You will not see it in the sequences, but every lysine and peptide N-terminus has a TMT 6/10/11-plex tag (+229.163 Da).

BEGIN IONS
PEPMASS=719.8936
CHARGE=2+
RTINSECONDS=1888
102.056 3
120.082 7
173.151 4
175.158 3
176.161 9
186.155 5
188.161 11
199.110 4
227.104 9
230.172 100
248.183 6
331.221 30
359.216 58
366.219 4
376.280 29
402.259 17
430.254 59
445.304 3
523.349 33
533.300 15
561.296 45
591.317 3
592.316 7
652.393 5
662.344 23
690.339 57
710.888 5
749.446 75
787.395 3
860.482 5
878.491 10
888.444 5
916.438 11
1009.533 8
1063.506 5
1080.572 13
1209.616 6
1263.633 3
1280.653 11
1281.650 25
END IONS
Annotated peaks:
- 376.28: y1
- 523.35: y2
- 652.39: y3
- 749.45: y4
- 878.49: y5
- 1009.53: y6
- 1080.57: y7
- 359.22: b1
- 430.25: b2
- 561.30: b3
- 690.34: b4
- 787.40: b5
- 916.44: b6
- 1063.51: b7
- 366.22: y4-H2O²⁺
- 860.48: y5-H2O
- 331.22: a1
- 402.26: a2
- 533.30: a3
- 662.34: a4
- 888.44: a6
- 710.89: precursor-H2O²⁺
- 199.11: int EP-CO
- 227.10: int EP
- 102.06: imm E
- 120.08: imm F
- 230.17: whole tag
Putative peptide: EAMEPEFK (confidence 99%)
Modifications: only the fixed ones
Molecular formula: C59[13C]8H105N11[15N]2O19S
Explained intensity: 87%
Order not shown by the fragments: none

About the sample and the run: Protease used: trypsin. Tandem mass spectra were obtained by HCD.